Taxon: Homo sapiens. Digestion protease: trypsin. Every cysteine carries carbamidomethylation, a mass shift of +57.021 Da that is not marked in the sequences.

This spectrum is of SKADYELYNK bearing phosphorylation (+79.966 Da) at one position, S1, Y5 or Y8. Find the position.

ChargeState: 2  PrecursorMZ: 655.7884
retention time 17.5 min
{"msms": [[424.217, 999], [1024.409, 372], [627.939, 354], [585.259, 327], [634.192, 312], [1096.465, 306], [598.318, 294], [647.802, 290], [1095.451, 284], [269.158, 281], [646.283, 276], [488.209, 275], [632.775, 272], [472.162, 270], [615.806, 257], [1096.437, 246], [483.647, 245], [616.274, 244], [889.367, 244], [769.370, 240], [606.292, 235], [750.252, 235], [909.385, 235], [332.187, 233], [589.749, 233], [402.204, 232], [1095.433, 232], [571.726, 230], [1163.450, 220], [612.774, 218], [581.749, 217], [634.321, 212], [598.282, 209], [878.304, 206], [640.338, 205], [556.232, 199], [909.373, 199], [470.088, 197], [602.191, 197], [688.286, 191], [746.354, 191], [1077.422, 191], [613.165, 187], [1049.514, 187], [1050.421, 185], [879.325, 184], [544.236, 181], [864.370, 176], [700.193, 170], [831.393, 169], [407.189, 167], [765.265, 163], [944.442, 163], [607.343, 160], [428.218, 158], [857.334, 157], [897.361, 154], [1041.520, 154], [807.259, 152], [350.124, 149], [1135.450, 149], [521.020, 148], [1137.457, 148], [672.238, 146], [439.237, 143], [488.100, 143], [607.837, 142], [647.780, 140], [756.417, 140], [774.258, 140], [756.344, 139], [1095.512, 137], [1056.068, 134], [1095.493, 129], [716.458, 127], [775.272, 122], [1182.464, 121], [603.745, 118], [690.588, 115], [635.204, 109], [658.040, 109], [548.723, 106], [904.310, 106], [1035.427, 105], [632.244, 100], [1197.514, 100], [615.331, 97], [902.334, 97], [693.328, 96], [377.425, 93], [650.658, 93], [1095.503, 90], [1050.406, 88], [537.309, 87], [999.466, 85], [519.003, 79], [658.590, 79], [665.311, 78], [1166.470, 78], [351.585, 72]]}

The site that agrees with y(3) at 424.217, y(4) at 537.309 and b(6) at 774.258 is Y5 and not Y8. Ion evidence (b(4) at 402.204, y(7) at 1024.409 and y(8) at 1095.433) fits Y5, not S1. Result: site Y5, SKADY[Phospho]ELYNK.

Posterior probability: 0.90
Other possibilities: SKADYELY[Phospho]NK (confidence 0.05)
Fragment assignments, taking the likeliest candidate:
  269.158 b(3)-H2O
  402.204 b(4)
  407.189 y(3)-NH3
  424.217 y(3)
  537.309 y(4)
  774.258 b(6)
  909.373 y(6)
  1024.409 y(7)
  1050.421 b(8)
  1077.422 y(8)-H2O
  1095.433 y(8)